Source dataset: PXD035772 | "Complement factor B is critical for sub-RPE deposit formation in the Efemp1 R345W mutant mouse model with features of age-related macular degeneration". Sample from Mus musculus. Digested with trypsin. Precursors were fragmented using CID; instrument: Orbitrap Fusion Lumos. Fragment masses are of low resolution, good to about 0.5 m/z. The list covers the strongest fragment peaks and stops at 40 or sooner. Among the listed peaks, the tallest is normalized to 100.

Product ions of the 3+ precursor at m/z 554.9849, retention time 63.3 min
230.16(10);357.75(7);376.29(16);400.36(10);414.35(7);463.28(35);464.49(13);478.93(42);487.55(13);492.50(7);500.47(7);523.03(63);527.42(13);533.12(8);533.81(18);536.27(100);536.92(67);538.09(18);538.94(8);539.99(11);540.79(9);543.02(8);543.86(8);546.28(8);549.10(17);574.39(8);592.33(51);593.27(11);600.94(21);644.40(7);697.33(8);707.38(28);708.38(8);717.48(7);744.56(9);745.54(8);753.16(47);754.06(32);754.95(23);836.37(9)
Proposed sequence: (+229.16)-RIQSLEDESK(+229.16)
Chance of being right: 99%
Also possible: nothing close
Elemental formula: C65[13C]8H125N17[15N]2O24; Monoisotopic mass: 1661.9354 Da; Cleavages seen: 6 of 9; Protein match: Melanoma inhibitory activity protein 2 (Mia2, Q91ZV0); Residues: 769-778; Species: Mus musculus; Residues the ladder does not order: R1-S4
Peak identities: 376.29 -> y1, 463.28 -> y2, 592.33 -> y3, 707.38 -> y4, 836.37 -> y5, 357.75 -> b4++, 414.35 -> b5++, 478.93 -> b6++, 536.27 -> b7++, 600.94 -> b8++, 644.40 -> b9++, 697.33 -> b4-NH3, 527.42 -> b7-H2O++, 549.10 -> precursor-H2O+++, 593.27 -> y3 isotope, 708.38 -> y4 isotope